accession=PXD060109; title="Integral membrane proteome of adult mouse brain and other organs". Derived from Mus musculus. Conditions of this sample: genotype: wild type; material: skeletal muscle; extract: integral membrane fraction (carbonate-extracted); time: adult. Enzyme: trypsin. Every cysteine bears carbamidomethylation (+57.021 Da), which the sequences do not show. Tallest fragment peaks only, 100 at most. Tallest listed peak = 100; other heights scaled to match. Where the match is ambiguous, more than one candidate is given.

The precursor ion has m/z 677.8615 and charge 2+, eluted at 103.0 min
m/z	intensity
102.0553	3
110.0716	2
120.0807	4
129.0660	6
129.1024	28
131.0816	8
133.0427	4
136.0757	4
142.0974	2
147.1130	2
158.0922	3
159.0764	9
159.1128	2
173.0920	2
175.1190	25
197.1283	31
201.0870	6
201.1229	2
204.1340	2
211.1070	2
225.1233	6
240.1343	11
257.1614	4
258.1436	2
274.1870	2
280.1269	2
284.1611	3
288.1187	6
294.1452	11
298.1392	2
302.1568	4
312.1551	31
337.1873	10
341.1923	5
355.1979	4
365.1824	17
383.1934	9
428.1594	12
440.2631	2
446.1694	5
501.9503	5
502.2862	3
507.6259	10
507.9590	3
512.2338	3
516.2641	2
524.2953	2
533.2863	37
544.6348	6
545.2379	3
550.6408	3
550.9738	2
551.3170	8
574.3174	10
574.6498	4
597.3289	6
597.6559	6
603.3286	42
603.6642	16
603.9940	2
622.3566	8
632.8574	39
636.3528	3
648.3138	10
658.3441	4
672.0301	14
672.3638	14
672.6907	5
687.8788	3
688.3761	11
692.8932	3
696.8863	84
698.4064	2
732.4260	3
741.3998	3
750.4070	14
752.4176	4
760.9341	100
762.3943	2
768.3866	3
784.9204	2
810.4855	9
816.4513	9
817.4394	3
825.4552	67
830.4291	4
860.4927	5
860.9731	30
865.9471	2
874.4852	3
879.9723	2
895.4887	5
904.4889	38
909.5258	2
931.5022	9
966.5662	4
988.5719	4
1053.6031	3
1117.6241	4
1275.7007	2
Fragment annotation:
110.0716: immonium H
129.1024: y1-H2O
133.0427: immonium C(cam)
147.1130: y1
204.1340: y2
341.1923: y3
428.1594: b4-H2O
440.2631: y4
446.1694: b4
545.2379: b5
810.4855: y8
966.5662: y10
1053.6031: y11
Rank 1: (+27.99)-LCSGVLGTVVHGK
Chance of being right: 40%
Also possible: something else 60%
Observed mass: 1353.708 Da